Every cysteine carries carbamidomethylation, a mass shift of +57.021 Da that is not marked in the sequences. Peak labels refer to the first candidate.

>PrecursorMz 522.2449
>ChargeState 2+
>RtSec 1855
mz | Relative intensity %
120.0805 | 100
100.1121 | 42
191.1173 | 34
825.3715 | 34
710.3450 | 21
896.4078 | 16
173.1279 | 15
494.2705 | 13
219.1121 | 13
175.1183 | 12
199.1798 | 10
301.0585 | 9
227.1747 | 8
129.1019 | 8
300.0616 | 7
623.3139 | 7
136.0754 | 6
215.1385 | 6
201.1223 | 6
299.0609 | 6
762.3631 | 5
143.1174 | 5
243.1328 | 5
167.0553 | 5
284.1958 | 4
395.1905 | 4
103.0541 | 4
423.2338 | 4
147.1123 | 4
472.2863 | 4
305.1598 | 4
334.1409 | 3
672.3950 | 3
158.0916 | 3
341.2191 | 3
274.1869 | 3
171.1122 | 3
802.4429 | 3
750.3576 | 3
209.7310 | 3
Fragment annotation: immonium F (120.0805), y1-NH3 (158.0916), y1 (175.1183), a2 (191.1173), b2 (219.1121), y2-NH3 (305.1598), b3 (334.1409), y4 (494.2705), y5 (623.3139), y6 (710.3450), y7 (825.3715), y8 (896.4078)
Top candidate: FADSETAFR, low; FADSEATFR, low
Measured neutral mass: 1042.475 Da

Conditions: Proteins were cut into peptides with trypsin. Mass spectrometer used: Q Exactive HF-X.